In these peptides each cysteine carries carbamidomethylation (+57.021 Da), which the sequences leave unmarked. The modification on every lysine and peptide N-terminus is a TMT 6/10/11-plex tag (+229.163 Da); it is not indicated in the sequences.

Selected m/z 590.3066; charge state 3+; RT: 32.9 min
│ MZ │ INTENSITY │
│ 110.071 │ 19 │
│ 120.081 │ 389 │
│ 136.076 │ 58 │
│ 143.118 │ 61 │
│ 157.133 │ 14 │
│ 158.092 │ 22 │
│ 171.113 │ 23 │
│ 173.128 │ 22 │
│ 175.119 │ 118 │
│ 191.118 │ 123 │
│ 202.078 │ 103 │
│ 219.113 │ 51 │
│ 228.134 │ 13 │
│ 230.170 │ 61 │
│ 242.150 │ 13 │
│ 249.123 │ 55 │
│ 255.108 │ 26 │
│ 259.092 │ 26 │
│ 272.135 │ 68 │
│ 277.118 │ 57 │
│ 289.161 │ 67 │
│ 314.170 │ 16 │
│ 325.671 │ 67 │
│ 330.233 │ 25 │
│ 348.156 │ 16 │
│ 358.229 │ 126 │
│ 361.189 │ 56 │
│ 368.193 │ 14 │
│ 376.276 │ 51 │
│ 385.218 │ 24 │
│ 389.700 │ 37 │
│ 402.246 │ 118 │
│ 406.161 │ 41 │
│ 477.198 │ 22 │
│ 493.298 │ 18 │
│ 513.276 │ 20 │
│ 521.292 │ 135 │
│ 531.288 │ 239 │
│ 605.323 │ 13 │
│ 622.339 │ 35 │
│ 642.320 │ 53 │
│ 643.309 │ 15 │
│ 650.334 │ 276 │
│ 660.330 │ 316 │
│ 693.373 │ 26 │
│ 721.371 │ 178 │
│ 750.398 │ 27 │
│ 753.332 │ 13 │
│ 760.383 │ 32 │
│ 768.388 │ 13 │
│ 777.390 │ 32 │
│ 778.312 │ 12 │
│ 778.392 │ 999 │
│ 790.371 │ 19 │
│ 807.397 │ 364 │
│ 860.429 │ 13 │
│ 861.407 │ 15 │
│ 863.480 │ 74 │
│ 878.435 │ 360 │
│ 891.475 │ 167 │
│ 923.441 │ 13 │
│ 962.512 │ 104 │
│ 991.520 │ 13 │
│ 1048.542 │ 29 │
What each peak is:
y1 +R 175.12
y2 +N 289.16
y3 +I 402.25
y4 +E 531.29
y5 +E 660.33
y6 +F 807.40
y7 +A 878.44
y8 +I 991.52
y9 +G 1048.54
b1 +Q 358.23
b2 +Y 521.29
b3 +E 650.33
b4 +A 721.37
b5 +G 778.39
b6 +I 891.48
b7 +A 962.51
y1-NH3 158.09
y2-NH3 272.14
y3-NH3 385.22
y4-H2O 513.28
y5-H2O 642.32
y5-NH3 643.31
y6-NH3 790.37
y7-H2O 860.43
y7-NH3 861.41
b5-H2O 760.38
a1 330.23
a2 493.30
a3 622.34
a4 693.37
a5 750.40
a6 863.48
internal GI-CO 143.12
internal GI 171.11
internal AF-CO 191.12
internal AF 219.11
internal IN 228.13
internal AGI 242.15
internal FE-CO 249.12
internal EE 259.09
internal FE 277.12
internal AFE 348.16
internal FEE 406.16
internal AFEE 477.20
imm(F) 120.08
imm(Y) 136.08
cleaved tag 230.17
Candidate: QYEAGIAFEEINR
Chance of being right: 99%
Runners-up: nothing close
Elemental formula: C76[13C]4H122N19[15N]O25
Calculated mass: 1767.8995 Da
Cleavages seen: 12 of 12
Order taken from the database: none

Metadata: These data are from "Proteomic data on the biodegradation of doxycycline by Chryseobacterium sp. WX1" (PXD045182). Sample from Chryseobacterium sp. P567. Sample details: strain: WX1; material: cells; time: 24 h; medium: doxycycline degradation medium. Enzyme: trypsin. MS2 spectra: HCD, acquired on Orbitrap Exploris 480.